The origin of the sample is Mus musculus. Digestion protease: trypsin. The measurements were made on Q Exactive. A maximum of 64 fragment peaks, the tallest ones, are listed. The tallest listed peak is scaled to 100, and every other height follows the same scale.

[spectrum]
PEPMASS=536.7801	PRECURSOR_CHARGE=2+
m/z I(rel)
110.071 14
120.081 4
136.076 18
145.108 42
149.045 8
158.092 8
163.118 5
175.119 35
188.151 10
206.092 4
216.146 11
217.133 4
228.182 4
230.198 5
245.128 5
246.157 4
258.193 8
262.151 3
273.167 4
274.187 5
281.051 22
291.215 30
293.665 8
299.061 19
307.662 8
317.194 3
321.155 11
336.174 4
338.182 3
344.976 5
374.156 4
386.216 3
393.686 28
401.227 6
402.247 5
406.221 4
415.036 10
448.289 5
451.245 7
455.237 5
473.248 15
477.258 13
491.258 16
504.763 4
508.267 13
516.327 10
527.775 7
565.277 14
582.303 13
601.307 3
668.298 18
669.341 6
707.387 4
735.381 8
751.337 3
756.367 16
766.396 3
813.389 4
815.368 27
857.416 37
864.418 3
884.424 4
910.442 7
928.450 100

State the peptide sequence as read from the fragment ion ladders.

The precursor is at m/z 536.7801, its charge is 2+, and its neutral mass is 1071.546 Da.

y-ion ladder, read starting at the C-terminus, from H2O plus a proton (19.018):
y1 175.119: +156.101 = R
y2 338.182: +163.063 = Y
y4 582.303: +244.121 = a gap that could be F + P, or L/I + M
y5 669.341: +87.038 = S
y6 756.367: +87.026 = S
y7 857.416: +101.049 = T
Remaining mass between the last y ion and MH+: 215.14 = A with the terminal +144.10

The b ions, taken from the N-terminus, build up from a proton (1.007):
b1 216.146: +215.139 = A with the terminal +144.10
b2 317.194: +101.048 = T
b4 491.258: +174.064 = a gap consistent with S + S
b6 735.381: +244.123 = a gap that could be F + P, or L/I + M
What remains between the final b ion and the whole peptide (MH+, less water)? 319.16 = a gap that could be R + Y

That gives [iTRAQ4plex]-ATSS<244.123>YR; these steps do not settle the rest.

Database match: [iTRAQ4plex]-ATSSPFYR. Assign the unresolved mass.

244.123 = PF (calculated 244.121)
The peptide's calculated mass is 1071.547 Da.

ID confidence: 0.99
Peak identities: y1 (175.119), y2 (338.182), y4 (582.303), y5 (669.341), y6 (756.367), y7 (857.416), b1 (216.146), b2 (317.194), b4 (491.258), b6 (735.381), y1-17 (158.092), y2-17 (321.155), y4-17 (565.277), b3-18 (386.216), b4-18 (473.248), a1 (188.151), a6 (707.387), precursor-18^2 (527.775), F immonium (120.081), Y immonium (136.076), intact tag (145.108)